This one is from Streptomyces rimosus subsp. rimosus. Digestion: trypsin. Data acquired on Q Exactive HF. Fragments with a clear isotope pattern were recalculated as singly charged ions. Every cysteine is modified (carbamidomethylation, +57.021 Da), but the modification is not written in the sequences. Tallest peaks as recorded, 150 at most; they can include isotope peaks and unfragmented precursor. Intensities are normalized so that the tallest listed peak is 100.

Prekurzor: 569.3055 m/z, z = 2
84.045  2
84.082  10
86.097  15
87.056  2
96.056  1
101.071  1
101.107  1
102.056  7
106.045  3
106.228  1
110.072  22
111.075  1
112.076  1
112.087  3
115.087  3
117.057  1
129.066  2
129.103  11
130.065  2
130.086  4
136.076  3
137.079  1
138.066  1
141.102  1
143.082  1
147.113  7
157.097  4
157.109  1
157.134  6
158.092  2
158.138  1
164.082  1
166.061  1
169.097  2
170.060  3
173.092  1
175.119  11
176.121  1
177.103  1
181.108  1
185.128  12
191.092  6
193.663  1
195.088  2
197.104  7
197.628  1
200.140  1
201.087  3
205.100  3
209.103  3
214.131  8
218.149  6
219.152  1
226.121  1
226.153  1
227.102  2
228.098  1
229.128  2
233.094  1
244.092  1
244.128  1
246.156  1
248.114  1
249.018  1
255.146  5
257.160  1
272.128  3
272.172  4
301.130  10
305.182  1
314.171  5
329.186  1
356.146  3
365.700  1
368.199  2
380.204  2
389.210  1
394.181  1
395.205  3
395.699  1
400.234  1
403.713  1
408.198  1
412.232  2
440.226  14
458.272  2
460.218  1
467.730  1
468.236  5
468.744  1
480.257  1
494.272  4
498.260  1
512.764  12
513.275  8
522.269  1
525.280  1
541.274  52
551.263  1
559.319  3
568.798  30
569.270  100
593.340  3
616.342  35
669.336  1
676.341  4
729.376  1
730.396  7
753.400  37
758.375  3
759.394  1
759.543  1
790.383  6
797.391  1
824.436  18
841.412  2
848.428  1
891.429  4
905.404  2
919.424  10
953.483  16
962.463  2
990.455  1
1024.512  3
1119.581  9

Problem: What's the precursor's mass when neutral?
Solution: 1136.596 Da [(m/z − 1.00728) × 2].

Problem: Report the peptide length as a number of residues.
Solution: 11 residues.

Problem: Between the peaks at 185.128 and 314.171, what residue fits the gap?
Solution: Observed 129.043, residue mass 129.043, matched to glutamate (E).

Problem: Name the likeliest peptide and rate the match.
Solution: IAEAHGTSVPR - 99%

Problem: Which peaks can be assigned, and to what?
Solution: 175.119 -> y1 | 272.172 -> y2 | 458.272 -> y4 | 559.319 -> y5 | 616.342 -> y6 | 753.400 -> y7 | 824.436 -> y8 | 953.483 -> y9 | 1024.512 -> y10 | 512.764 -> y10^2 | 185.128 -> b2 | 314.171 -> b3 | 522.269 -> b5 | 157.109 -> y1-H2O | 158.092 -> y1-NH3 | 255.146 -> y2-NH3 | 368.199 -> y7-H2O^2 | 403.713 -> y8-H2O^2 | 468.236 -> y9-H2O^2 | 848.428 -> b9-H2O | 157.134 -> a2 | 494.272 -> a5 | 173.092 -> internal AE-CO | 181.108 -> internal AH-CO | 195.088 -> internal HG | 201.087 -> internal AE | 209.103 -> internal AH | 84.045 -> immonium E-H2O | 86.097 -> immonium L/I | 102.056 -> immonium E | 110.072 -> immonium H | 112.087 -> immonium R-NH3 | 111.075 -> immonium H+i | 158.138 -> a2+i | 176.121 -> y1+i

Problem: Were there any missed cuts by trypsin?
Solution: Zero.